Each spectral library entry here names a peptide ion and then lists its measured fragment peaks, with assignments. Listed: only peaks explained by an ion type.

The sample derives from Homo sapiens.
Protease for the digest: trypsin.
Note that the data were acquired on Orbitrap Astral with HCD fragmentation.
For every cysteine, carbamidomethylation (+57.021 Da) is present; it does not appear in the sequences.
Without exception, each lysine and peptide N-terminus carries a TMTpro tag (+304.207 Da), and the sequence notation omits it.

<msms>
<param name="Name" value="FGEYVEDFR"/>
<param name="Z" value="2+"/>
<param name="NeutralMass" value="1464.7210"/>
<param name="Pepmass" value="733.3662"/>
<peaks>
<peak mass="112.088" intensity="18" annotation="imm R-NH3"/>
<peak mass="120.081" intensity="93" annotation="imm F"/>
<peak mass="136.075" intensity="51" annotation="imm Y"/>
<peak mass="158.091" intensity="51" annotation="y1-NH3"/>
<peak mass="175.118" intensity="83" annotation="y1"/>
<peak mass="305.160" intensity="112" annotation="y2-NH3"/>
<peak mass="305.215" intensity="28" annotation="intact tag"/>
<peak mass="322.186" intensity="999" annotation="y2"/>
<peak mass="420.188" intensity="26" annotation="y3-NH3"/>
<peak mass="437.212" intensity="80" annotation="y3"/>
<peak mass="507.209" intensity="25" annotation="int YVED"/>
<peak mass="509.306" intensity="47" annotation="b2"/>
<peak mass="638.346" intensity="75" annotation="b3"/>
<peak mass="665.332" intensity="25" annotation="y5"/>
<peak mass="773.413" intensity="24" annotation="a4"/>
<peak mass="801.407" intensity="126" annotation="b4"/>
<peak mass="828.383" intensity="41" annotation="y6"/>
<peak mass="872.477" intensity="23" annotation="a5"/>
<peak mass="900.474" intensity="18" annotation="b5"/>
<peak mass="1014.450" intensity="31" annotation="y8"/>
<peak mass="1144.546" intensity="87" annotation="b7"/>
</peaks>
</msms>
Confidence: confident

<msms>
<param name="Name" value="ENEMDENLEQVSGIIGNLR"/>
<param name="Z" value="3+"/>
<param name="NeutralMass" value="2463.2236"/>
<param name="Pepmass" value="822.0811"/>
<peaks>
<peak mass="175.118" intensity="258" annotation="y1"/>
<peak mass="200.138" intensity="121" annotation="int NL-CO"/>
<peak mass="226.082" intensity="59" annotation="int NE-H2O"/>
<peak mass="227.066" intensity="74" annotation="int DE-H2O"/>
<peak mass="228.133" intensity="155" annotation="int NL"/>
<peak mass="240.098" intensity="148" annotation="int EQ-H2O"/>
<peak mass="243.132" intensity="69" annotation="int LE"/>
<peak mass="244.092" intensity="174" annotation="int NE"/>
<peak mass="244.127" intensity="79" annotation="int VSG"/>
<peak mass="245.077" intensity="312" annotation="int DE"/>
<peak mass="247.075" intensity="107" annotation="int MD"/>
<peak mass="258.107" intensity="92" annotation="int EQ"/>
<peak mass="288.201" intensity="63" annotation="y2"/>
<peak mass="359.118" intensity="104" annotation="int DEN"/>
<peak mass="402.249" intensity="67" annotation="y3"/>
<peak mass="434.257" intensity="95" annotation="b1"/>
<peak mass="442.237" intensity="91" annotation="y4-NH3"/>
<peak mass="459.267" intensity="401" annotation="y4"/>
<peak mass="548.296" intensity="104" annotation="b2"/>
<peak mass="555.330" intensity="83" annotation="y5-NH3"/>
<peak mass="572.348" intensity="285" annotation="y5"/>
<peak mass="649.343" intensity="90" annotation="a3"/>
<peak mass="677.344" intensity="607" annotation="b3"/>
<peak mass="685.436" intensity="145" annotation="y6"/>
<peak mass="742.455" intensity="454" annotation="y7"/>
<peak mass="780.385" intensity="149" annotation="a4"/>
<peak mass="790.370" intensity="85" annotation="b4-H2O"/>
<peak mass="808.382" intensity="454" annotation="b4"/>
<peak mass="811.480" intensity="55" annotation="y8-H2O"/>
<peak mass="812.461" intensity="73" annotation="y8-NH3"/>
<peak mass="829.486" intensity="999" annotation="y8"/>
<peak mass="905.412" intensity="82" annotation="b5-H2O"/>
<peak mass="923.415" intensity="441" annotation="b5"/>
<peak mass="928.552" intensity="404" annotation="y9"/>
<peak mass="1038.598" intensity="93" annotation="y10-H2O"/>
<peak mass="1039.592" intensity="94" annotation="y10-NH3"/>
<peak mass="1052.453" intensity="357" annotation="b6"/>
<peak mass="1056.611" intensity="570" annotation="y10"/>
<peak mass="1166.498" intensity="358" annotation="b7"/>
<peak mass="1167.646" intensity="76" annotation="y11-H2O"/>
<peak mass="1185.654" intensity="193" annotation="y11"/>
<peak mass="1408.617" intensity="191" annotation="b9"/>
</peaks>
</msms>
Confidence: confident

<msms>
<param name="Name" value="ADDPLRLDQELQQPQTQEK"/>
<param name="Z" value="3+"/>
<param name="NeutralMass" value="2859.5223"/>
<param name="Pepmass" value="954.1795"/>
<peaks>
<peak mass="357.173" intensity="350" annotation="int LDQ"/>
<peak mass="451.319" intensity="527" annotation="y1"/>
<peak mass="491.276" intensity="250" annotation="b2"/>
<peak mass="509.289" intensity="380" annotation="y6-NH3++"/>
<peak mass="562.352" intensity="209" annotation="y2-H2O"/>
<peak mass="580.357" intensity="592" annotation="y2"/>
<peak mass="606.301" intensity="562" annotation="b3"/>
<peak mass="703.355" intensity="200" annotation="b4"/>
<peak mass="720.373" intensity="685" annotation="b10-H2O++"/>
<peak mass="720.874" intensity="714" annotation="b10-NH3++"/>
<peak mass="729.387" intensity="358" annotation="b10++"/>
<peak mass="809.462" intensity="480" annotation="y4"/>
<peak mass="816.438" intensity="435" annotation="b5"/>
<peak mass="840.955" intensity="673" annotation="b12-H2O++"/>
<peak mass="841.460" intensity="763" annotation="b12-H2O++ iso1"/>
<peak mass="849.959" intensity="656" annotation="b12++"/>
<peak mass="888.472" intensity="299" annotation="y12++"/>
<peak mass="913.976" intensity="999" annotation="b13++"/>
<peak mass="948.179" intensity="251" annotation="precursor-H2O+++"/>
<peak mass="948.503" intensity="892" annotation="precursor-NH3+++"/>
<peak mass="1026.542" intensity="991" annotation="b15++"/>
<peak mass="1034.583" intensity="311" annotation="y6"/>
<peak mass="1119.114" intensity="362" annotation="y16-H2O++"/>
<peak mass="1128.109" intensity="756" annotation="y16++"/>
<peak mass="1145.606" intensity="291" annotation="y7-NH3"/>
<peak mass="1176.623" intensity="397" annotation="y17-H2O++"/>
<peak mass="1200.645" intensity="426" annotation="b8"/>
</peaks>
</msms>
Confidence: confident